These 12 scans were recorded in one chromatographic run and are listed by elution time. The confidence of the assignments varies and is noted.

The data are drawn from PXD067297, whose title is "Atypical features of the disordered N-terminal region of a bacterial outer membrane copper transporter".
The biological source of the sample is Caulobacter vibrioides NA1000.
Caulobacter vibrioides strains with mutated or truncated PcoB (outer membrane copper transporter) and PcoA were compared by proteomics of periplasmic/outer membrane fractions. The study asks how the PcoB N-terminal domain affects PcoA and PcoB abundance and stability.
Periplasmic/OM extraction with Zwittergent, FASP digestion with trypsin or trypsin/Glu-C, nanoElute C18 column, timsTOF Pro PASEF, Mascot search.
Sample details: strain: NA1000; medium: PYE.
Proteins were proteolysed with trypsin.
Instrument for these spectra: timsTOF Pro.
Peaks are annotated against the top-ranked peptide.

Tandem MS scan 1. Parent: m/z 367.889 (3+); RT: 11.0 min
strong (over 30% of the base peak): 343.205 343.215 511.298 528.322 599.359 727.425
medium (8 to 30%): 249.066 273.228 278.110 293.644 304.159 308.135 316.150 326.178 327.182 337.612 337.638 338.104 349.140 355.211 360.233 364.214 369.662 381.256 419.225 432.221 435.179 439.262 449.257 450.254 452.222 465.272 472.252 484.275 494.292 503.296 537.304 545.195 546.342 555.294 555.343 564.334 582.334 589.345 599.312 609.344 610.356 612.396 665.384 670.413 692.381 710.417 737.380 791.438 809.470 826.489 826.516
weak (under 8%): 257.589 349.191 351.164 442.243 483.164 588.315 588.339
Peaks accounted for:
326.178 → y3-NH3
343.205 → y3
364.214 → y6++
503.296 → b4
511.298 → y4-NH3
528.322 → y4
582.334 → y5-NH3
599.359 → y5
727.425 → y6
809.470 → y7-NH3
826.489 → y7
Candidates, best first:
1. FKVQAK[Carbamidomethyl]PAR, 75%
Precursor neutral mass: 1100.645 Da

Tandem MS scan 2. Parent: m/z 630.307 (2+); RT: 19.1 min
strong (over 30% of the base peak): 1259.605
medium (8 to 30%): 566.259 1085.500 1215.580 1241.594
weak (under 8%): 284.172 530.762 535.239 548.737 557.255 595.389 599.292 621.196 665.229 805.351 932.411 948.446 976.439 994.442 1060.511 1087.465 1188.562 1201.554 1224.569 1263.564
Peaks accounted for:
284.172 → y2
530.762 → y10++
548.737 → b11-NH3++
557.255 → b11++
595.389 → y5
665.229 → b7
948.446 → a10
976.439 → b10
1060.511 → y10
1188.562 → y11
1259.605 → parent
Candidates, best first:
1. AQGPGTDVLVHK + a calcium ion in place of two protons (+37.947 Da) (site open), 40%
Precursor neutral mass: 1258.599 Da

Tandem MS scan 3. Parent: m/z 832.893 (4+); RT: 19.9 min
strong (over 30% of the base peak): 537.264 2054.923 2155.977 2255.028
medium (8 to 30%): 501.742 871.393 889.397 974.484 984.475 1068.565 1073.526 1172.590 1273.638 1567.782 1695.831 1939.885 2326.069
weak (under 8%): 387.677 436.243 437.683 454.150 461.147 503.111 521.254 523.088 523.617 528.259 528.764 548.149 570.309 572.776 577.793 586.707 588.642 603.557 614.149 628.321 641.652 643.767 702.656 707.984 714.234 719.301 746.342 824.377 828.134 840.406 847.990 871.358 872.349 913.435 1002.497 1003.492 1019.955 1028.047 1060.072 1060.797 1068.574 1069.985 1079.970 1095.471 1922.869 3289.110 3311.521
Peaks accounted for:
501.742 → b10++
528.259 → b11-H2O++
528.764 → b11-H2O++ M+1
537.264 → b11++
570.309 → y11++
577.793 → b12-H2O++
628.321 → b13-H2O++
840.406 → y17-NH3++
871.393 → b9-H2O
889.397 → b9
913.435 → y18++
974.484 → a10
984.475 → b10-H2O
1002.497 → b10
1003.492 → b10 M+1
1019.955 → y20-NH3++
1068.565 → y10
1069.985 → y21-H2O++
1073.526 → b11
1095.471 → b22++
1172.590 → b12
1273.638 → b13
1567.782 → y16
1922.869 → y19-H2O
Candidates, best first:
1. SGTRPSESSLAVTDDEQ[Deamidated]GQDGAAPTPDKPASQK, 40%
2. SGTRPSESSLAVTDDEQGQDGAAPTPDKPASQK as its M+1 isotope, 30%
3. SGTRPSESSLAVTDDEQGQ[Deamidated]DGAAPTPDKPASQK, 15%
Species: Caulobacter vibrioides; Precursor neutral mass: 3327.543 Da

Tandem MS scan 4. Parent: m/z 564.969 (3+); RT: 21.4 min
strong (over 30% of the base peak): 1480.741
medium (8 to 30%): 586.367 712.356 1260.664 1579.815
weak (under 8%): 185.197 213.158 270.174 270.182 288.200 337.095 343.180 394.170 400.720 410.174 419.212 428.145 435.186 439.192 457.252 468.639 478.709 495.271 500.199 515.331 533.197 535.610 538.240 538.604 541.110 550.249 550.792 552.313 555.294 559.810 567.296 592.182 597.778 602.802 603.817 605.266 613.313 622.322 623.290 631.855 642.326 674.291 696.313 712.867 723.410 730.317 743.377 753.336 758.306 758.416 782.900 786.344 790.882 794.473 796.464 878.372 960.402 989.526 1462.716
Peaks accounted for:
213.158 → b2
270.182 → b3
288.200 → y2
515.331 → y4
586.367 → y5
622.322 → y12-NH3++
712.356 → y13++
794.473 → y7
1260.664 → y12
1462.716 → y14-H2O
1480.741 → y14
1579.815 → y15
Candidates, best first:
1. IVGYGSQGHAHALNLR, 99%
Calculated mass: 1691.8856 Da; Species: Caulobacter vibrioides; Precursor neutral mass: 1691.885 Da; Order not shown by the fragments: G5-H9, A10-H11, L13-N14, L15-R16

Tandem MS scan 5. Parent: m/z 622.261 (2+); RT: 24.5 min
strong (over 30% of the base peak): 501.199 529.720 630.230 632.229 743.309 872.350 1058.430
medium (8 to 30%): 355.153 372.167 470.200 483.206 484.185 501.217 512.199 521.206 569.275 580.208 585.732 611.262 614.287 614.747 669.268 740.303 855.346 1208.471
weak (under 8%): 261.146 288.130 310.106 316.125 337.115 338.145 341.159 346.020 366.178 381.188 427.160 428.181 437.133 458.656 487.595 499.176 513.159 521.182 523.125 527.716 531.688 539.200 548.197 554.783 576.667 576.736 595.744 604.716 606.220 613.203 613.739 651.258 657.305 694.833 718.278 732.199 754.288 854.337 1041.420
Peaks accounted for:
338.145 → int(EHA)
341.159 → y3
372.167 → b3
470.200 → y4
483.206 → b4-H2O
484.185 → b4-NH3
501.217 → b4
512.199 → b8-NH3++
521.206 → y8-NH3++
529.720 → y8++
613.203 → y5-NH3
613.739 → parent-NH3++
614.287 → b5
630.230 → y5
743.309 → y6
854.337 → y7-H2O
855.346 → y7-NH3
872.350 → y7
1041.420 → y8-NH3
1058.430 → y8
Candidates, best first:
1. GQWEIC[Carbamidomethyl]EHAN, 99%
Calculated mass: 1242.5088 Da; Species: Caulobacter vibrioides; Precursor neutral mass: 1242.507 Da; Order not shown by the fragments: G1-Q2, H8-N10

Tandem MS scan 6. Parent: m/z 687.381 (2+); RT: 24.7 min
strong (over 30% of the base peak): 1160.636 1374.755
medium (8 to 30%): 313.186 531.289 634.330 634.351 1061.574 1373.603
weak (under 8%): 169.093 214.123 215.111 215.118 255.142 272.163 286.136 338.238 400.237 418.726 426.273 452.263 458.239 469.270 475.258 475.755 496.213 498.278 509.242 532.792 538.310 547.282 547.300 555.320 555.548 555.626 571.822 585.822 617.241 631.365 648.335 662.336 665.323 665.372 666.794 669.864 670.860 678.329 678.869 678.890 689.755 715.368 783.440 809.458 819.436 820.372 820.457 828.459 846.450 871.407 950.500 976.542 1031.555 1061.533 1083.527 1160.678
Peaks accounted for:
255.142 → y2-NH3
313.186 → b3
400.237 → y4
426.273 → b4
531.289 → y9++
547.300 → y5
555.320 → b5
571.822 → y10-H2O++
634.330 → y6
678.869 → parent-NH3++
809.458 → b7-H2O
819.436 → y7
1031.555 → b9
1061.574 → y9
1160.636 → y10
Candidates, best first:
1. NVVIEK[Carbamidomethyl]SFGAPR, 90%
Calculated mass: 1372.7463 Da; Species: Caulobacter vibrioides; Precursor neutral mass: 1372.747 Da; Order not shown by the fragments: N1-V2, A10-R12

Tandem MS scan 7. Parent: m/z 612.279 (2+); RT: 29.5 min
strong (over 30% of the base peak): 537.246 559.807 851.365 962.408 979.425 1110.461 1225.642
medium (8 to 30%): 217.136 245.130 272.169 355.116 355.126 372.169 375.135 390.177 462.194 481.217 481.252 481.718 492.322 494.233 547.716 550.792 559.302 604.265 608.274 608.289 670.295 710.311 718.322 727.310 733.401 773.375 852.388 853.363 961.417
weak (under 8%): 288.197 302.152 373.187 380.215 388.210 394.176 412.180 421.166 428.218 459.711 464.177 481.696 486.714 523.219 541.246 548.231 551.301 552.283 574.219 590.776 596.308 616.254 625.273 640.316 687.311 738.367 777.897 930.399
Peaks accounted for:
217.136 → a2
245.130 → b2
372.169 → y3-H2O
373.187 → b3
375.135 → int(MQD)
390.177 → y3
462.194 → int(DQAF)
481.217 → y8-H2O++
481.696 → y8-NH3++
537.246 → y4
608.289 → y5
670.295 → b6-NH3
687.311 → b6
851.365 → y7
961.417 → y8-H2O
962.408 → y8-NH3
979.425 → y8
1110.461 → y9
Candidates, best first:
1. LMQDQAFHAY, 99%
Calculated mass: 1222.5441 Da; Species: Caulobacter vibrioides; Precursor neutral mass: 1222.543 Da; Order not shown by the fragments: D4-Q5, H8-Y10

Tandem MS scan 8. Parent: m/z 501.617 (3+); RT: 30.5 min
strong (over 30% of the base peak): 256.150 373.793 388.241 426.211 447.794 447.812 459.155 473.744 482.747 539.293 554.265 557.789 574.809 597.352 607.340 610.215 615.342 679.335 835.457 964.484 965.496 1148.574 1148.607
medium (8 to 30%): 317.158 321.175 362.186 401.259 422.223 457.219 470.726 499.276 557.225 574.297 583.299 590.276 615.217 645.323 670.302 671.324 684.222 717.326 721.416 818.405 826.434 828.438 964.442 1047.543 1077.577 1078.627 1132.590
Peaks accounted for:
321.175 → y3
422.223 → y4
473.744 → y8-H2O++
482.747 → y8++
539.293 → y9++
574.809 → y10++
607.340 → y5
835.457 → y7
964.484 → y8
1077.577 → y9
1148.607 → y10
Candidates, best first:
1. AVAIAIEDIK[Carbamidomethyl]TSSK, 75%
Precursor neutral mass: 1501.829 Da

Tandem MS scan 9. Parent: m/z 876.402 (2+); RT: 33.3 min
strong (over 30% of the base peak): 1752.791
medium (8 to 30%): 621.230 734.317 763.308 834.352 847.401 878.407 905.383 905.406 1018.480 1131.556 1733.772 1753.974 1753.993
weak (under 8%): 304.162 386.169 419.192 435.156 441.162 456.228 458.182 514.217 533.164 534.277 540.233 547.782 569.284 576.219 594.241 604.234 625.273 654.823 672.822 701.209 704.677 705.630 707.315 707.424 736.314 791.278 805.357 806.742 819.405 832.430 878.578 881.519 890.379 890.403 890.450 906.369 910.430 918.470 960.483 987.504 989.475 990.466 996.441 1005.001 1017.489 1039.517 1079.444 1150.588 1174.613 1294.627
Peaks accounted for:
304.162 → y2
419.192 → y3
621.230 → b5
734.317 → b6
763.308 → y6
819.405 → a7
834.352 → y7
847.401 → b7
905.406 → y8
989.475 → b9
1018.480 → y9
1131.556 → y10
1294.627 → y11
Candidates, best first:
1. C[Pyro-carbamidomethyl]KDAYLLAASEQDER, 70%
Precursor neutral mass: 1750.789 Da

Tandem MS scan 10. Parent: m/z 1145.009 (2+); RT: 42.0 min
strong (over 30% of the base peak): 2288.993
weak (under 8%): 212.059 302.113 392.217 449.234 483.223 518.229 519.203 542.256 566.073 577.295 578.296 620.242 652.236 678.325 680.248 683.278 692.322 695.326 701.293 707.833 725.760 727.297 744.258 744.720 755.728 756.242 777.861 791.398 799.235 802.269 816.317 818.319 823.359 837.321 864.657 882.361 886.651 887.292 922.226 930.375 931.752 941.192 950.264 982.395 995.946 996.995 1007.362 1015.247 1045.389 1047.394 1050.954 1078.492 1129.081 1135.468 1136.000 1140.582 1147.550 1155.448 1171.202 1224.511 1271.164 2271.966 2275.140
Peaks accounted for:
392.217 → y4
449.234 → y5
483.223 → b4
577.295 → y6
683.278 → b6-H2O
692.322 → y7
701.293 → b6
791.398 → y8
816.317 → b7
930.375 → b9
1045.389 → b10
1050.954 → y20++
1136.000 → parent-H2O++
1147.550 → y11
2288.993 → parent
Candidates, best first:
1. TSFFSMDGGDPDQIVDQGTGSK, 90%
Calculated mass: 2287.9903 Da; Species: Caulobacter vibrioides; Precursor neutral mass: 2288.003 Da; Order not shown by the fragments: T1-S2, S5-M6, D12-I14, T19-K22

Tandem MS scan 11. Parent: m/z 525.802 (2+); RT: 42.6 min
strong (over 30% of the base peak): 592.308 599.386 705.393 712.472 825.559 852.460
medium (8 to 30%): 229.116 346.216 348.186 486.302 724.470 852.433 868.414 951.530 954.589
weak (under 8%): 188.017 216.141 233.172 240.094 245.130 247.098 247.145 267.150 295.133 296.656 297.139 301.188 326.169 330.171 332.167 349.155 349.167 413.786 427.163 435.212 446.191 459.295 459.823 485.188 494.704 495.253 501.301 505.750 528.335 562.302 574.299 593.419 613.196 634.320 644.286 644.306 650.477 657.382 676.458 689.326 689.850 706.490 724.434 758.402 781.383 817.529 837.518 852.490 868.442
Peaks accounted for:
245.130 → int(PF)
247.145 → int(VF)
296.656 → y6++
346.216 → b3
348.186 → y4
459.295 → b4
495.253 → y5
574.299 → y6-H2O
592.308 → y6
705.393 → y7
852.460 → y8
951.530 → y9
Candidates, best first:
1. VVFIPFSGGK, 99%
Calculated mass: 1049.5910 Da; Species: Caulobacter vibrioides; Precursor neutral mass: 1049.589 Da; Order not shown by the fragments: S7-K10

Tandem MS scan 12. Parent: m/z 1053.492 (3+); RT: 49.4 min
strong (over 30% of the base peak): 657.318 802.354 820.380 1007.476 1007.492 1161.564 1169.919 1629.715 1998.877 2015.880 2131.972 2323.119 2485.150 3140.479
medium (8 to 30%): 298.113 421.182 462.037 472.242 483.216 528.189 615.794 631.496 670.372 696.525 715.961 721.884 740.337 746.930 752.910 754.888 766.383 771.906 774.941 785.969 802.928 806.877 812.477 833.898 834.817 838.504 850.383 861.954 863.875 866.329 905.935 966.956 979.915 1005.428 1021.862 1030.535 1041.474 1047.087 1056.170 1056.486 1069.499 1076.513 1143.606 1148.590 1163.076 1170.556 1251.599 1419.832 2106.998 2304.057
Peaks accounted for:
472.242 → int(LTQE)
657.318 → b6
740.337 → y6
820.380 → b7
979.915 → y19++
1007.492 → y9
1030.535 → b9
1056.486 → y21-NH3++
1143.606 → b10
1170.556 → y10
1251.599 → y24++
1998.877 → y20-NH3
2015.880 → y20
2485.150 → y24-NH3
Candidates, best first:
1. NLTQEAYPILGGN[Deamidated]ASP[Oxidation]SNSGYPAVYDVMGR, 30%
Precursor neutral mass: 3157.454 Da